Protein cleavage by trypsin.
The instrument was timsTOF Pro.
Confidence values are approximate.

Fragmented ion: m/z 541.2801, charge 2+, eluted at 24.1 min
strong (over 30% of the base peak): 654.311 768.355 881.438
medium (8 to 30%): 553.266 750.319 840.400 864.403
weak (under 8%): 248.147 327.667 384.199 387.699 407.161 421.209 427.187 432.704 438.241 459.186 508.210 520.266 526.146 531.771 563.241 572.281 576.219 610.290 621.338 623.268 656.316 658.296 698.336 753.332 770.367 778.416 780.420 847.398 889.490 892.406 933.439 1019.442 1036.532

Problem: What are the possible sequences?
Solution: SILNTDQYK, probability 99%

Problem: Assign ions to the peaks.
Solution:
y(3)-NH3: 421.209
y(3): 438.241
internal-NTDQ: 459.186
y(4): 553.266
y(5): 654.311
y(6): 768.355
y(7)-NH3: 864.403
y(7): 881.438

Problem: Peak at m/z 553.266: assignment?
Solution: At m/z 553.266 the ion is y(4), which denotes the last 4 residues (DQYK), charge 1+.

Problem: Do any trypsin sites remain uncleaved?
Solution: None present.

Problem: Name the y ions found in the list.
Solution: y3, y4, y5, y6 and y7.